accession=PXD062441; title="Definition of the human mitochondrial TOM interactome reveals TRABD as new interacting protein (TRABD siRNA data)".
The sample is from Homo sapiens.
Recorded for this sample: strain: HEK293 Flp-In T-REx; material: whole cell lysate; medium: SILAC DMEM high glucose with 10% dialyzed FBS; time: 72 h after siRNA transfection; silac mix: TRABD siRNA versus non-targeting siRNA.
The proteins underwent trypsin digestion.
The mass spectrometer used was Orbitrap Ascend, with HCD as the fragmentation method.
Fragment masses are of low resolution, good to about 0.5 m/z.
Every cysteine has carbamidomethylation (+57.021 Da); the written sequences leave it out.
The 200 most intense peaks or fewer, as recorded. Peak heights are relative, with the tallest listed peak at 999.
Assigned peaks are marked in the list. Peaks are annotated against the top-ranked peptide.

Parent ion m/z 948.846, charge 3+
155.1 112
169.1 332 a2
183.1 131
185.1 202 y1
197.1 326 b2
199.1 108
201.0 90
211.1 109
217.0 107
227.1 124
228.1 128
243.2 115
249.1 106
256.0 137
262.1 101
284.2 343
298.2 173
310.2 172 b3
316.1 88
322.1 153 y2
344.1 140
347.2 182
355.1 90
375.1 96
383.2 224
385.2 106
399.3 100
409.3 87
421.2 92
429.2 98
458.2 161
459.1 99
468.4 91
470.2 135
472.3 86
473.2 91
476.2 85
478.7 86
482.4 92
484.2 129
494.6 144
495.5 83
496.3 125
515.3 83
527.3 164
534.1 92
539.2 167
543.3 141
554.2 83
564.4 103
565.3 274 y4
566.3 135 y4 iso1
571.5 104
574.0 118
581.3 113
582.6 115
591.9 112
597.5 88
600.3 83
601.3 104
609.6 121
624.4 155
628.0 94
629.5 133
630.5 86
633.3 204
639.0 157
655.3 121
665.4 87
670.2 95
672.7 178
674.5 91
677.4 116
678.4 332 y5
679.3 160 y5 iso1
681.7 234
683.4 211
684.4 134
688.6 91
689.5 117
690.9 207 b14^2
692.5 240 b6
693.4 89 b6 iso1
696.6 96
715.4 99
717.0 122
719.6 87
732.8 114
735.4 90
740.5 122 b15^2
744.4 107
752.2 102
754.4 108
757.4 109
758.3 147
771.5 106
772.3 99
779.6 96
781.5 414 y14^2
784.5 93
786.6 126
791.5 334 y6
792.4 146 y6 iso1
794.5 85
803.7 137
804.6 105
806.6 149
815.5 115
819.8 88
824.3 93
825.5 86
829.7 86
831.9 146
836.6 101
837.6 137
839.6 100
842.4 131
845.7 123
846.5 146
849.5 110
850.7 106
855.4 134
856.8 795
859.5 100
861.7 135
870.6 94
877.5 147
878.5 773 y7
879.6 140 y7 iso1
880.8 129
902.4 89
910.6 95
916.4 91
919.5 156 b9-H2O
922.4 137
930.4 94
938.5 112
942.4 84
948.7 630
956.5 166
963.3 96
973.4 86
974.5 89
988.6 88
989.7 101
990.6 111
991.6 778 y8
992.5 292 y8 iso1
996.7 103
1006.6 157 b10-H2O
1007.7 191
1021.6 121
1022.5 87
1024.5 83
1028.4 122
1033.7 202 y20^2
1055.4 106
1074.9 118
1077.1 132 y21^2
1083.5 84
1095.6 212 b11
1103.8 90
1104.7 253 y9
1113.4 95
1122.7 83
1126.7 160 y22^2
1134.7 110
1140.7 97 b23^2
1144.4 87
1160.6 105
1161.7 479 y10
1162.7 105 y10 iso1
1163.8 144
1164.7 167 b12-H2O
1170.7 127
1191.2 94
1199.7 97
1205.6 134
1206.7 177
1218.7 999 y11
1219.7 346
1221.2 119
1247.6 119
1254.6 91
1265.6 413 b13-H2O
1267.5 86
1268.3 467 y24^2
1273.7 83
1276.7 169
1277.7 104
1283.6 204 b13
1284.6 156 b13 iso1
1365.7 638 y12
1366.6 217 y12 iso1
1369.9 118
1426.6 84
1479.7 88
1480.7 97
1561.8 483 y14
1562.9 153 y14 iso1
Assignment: VPIPWVSGTSASTPVFGGILSLINEHR(+10.01) [secure]
Calculated monoisotopic mass: 2843.5209 Da
Backbone bonds with an ion: 19 of 26
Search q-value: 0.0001
Protein: Tripeptidyl-peptidase 1 (TPP1, O14773)
Neutral mass: 2843.516 Da
Order taken from the database: V1-P2, P4-W5, G8-A11, S12-T13, N24-E25